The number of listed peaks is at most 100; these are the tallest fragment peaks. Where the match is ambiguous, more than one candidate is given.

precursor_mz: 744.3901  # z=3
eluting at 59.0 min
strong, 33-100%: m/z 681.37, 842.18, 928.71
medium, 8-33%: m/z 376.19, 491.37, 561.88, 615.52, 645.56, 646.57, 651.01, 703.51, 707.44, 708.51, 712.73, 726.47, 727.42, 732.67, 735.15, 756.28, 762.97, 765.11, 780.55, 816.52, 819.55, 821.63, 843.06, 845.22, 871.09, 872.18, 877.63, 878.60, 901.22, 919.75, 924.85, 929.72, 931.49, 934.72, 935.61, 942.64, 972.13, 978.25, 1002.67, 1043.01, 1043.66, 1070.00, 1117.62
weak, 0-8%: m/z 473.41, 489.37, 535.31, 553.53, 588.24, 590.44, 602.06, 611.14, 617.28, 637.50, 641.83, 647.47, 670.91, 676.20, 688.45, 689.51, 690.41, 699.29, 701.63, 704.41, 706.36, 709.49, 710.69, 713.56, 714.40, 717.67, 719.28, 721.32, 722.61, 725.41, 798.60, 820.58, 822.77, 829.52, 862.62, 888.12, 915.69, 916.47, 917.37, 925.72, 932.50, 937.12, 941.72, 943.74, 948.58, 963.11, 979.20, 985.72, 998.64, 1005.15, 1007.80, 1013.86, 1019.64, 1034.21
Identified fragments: 489.37 y5+, 703.51 y7+ +DV, 816.52 y8+ +L, 931.49 y9+ +D, 1002.67 y10+ +A, 1117.62 y11+ +D, 645.56 y13++ +TA, 829.52 b7+, 942.64 b8+ +I, 1043.66 b9+ +T, 615.52 b11++ +AD, 651.01 b12++ +A, 708.51 b13++ +D, 765.11 b14++ +L, 872.18 b16++ +DV, 972.13 b18++ +LS, 1043.01 b20++ +AA, 376.19 y4+ or b3+, 919.75 b17-H2O++ or y18-H2O++, 928.71 y18++ or b17++, 704.41 y7+ iso1, 932.50 y9+ iso1, 943.74 b8+ iso1
Proposed sequence: DIM[+15.9949]TRPVITADADLDVLSAAK - 99%
Mods: oxidation on M3; Formula: C95H163N25O34S; Intensity explained: 27%; Bonds covered: 11 of 20; Measured neutral mass: 2230.148 Da

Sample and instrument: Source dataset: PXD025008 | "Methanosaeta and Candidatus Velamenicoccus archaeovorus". Sample conditions: run type: fraction series; organism: Methanosaeta and Candidatus Velamenicoccus archaeovorus (enrichment culture); material: cells; medium: methanogenic medium with limonene as carbon source; fraction: gel slice 10. Proteins were proteolysed with trypsin. Fragment spectra were generated by CID and measured on LTQ Orbitrap Velos. Fragment tolerance: 0.5 m/z.